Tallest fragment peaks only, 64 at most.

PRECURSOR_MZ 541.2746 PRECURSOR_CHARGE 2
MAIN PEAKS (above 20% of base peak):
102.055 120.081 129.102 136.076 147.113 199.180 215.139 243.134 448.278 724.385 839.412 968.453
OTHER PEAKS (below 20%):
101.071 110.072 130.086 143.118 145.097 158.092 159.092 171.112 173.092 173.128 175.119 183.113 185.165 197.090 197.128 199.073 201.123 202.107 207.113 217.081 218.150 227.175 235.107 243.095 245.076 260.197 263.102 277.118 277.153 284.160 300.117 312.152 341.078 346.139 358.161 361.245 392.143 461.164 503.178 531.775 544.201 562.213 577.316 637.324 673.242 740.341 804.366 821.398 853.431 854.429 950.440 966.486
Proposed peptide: IEDFESTLK (0.99)
Elemental formula: C48H76N10O18
Theoretical neutral mass: 1080.5339 Da
Matched intensity: 73%
Protein match: Retinol dehydrogenase 5 (11-cis/9-cis) (rdh5, F1RCW4)
Position in protein: 137-145
Measured neutral mass: 1080.535 Da
Order not fixed by the main ion series: none
Labelled peaks:
215.139: a2
839.412: y7
968.453: y8
120.081: imm F
243.134: b2
724.385: y6
129.102: y1-H2O
448.278: y4
147.113: y1
102.055: imm E
577.316: y5
130.086: y1-NH3
950.440: y8-H2O
263.102: internal-DF
260.197: y2
392.143: internal-EDF
361.245: y3
235.107: internal-DF-CO
358.161: b3
277.118: internal-FE
217.081: internal-ES
245.076: internal-ED
199.073: internal-ES-H2O
821.398: y7-H2O

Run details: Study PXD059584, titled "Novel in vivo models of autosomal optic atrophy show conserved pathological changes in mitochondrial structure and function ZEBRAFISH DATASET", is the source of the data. Taxon: Danio rerio. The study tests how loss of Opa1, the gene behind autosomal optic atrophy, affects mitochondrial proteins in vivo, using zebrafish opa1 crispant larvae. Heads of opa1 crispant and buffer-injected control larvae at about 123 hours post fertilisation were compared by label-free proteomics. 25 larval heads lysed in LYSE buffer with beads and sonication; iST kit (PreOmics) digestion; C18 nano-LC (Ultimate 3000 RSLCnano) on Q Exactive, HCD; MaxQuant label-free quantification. Conditions of this sample: material: larval heads. Protein cleavage by trypsin. Tandem mass spectra were obtained on Q Exactive. Fragments with a clear isotope pattern were recalculated as singly charged ions.